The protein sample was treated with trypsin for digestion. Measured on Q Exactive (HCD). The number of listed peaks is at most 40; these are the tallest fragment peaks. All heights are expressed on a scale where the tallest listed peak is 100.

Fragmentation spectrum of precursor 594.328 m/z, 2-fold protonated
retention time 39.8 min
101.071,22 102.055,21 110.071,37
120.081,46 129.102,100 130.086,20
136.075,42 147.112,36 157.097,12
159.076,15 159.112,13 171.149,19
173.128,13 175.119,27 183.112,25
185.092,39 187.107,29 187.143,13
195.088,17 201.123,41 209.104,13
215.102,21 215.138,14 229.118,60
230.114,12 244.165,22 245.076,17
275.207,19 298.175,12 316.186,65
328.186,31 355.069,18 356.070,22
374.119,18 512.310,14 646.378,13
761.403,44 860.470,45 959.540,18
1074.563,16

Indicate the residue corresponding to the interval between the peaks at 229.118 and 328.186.
Delta = 99.068; match: valine (V) (residue mass 99.068).

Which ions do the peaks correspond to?
147.112 -> y1 +K, 275.207 -> y2 +K, 646.378 -> y5 +EEL, 761.403 -> y6 +D, 860.470 -> y7 +V, 959.540 -> y8 +V, 1074.563 -> y9 +D, 229.118 -> b2 +LD, 328.186 -> b3 +V, 129.102 -> y1-H2O, 130.086 -> y1-NH3, 201.123 -> a2, 374.119 -> int DEE, 102.055 -> immonium E

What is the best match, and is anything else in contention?
LDVVDEELKK (confidence 0.99)